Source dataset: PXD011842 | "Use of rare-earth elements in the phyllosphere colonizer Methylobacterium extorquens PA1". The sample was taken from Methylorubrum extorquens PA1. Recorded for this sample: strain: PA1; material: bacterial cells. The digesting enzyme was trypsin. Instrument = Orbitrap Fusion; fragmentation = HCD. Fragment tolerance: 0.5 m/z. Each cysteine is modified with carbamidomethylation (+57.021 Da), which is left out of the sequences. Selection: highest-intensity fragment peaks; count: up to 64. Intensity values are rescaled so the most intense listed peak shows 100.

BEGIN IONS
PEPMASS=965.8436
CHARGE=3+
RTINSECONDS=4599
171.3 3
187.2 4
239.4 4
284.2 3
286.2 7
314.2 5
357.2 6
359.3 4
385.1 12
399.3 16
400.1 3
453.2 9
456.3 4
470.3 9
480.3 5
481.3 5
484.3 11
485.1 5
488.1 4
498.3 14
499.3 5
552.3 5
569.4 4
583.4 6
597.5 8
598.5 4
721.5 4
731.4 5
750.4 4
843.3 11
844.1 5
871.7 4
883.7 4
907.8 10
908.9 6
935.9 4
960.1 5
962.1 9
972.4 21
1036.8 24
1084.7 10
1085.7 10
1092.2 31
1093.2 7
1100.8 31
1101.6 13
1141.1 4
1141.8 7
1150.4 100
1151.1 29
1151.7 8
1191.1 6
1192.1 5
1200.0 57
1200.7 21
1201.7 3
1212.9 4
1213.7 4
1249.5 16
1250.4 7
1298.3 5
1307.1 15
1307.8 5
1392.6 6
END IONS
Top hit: LGLDVVVQEEEWGTGAKPEKIEEALR
ID confidence: 99%
Theoretical neutral mass: 2894.5026 Da | Mass error: +2.2 ppm | Intensity explained: 56% | Cleavages seen: 14 of 25 | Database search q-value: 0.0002 | Order taken from the database: L1-G2, W12-G13, T14-A16, P18-E23, A24-R26
Interpreted peaks: 359.3 (y3), 1084.7 (y9), 1212.9 (y10), 721.5 (y13++), 843.3 (y15++), 907.8 (y16++), 972.4 (y17++), 1036.8 (y18++), 1100.8 (y19++), 1150.4 (y20++), 1200.0 (y21++), 1249.5 (y22++), 1307.1 (y23++), 171.3 (b2), 284.2 (b3), 399.3 (b4), 498.3 (b5), 597.5 (b6), 480.3 (b5-H2O), 470.3 (y4-H2O or a5), 960.1 (precursor-H2O+++), 400.1 (b4 isotope), 499.3 (b5 isotope), 598.5 (b6 isotope)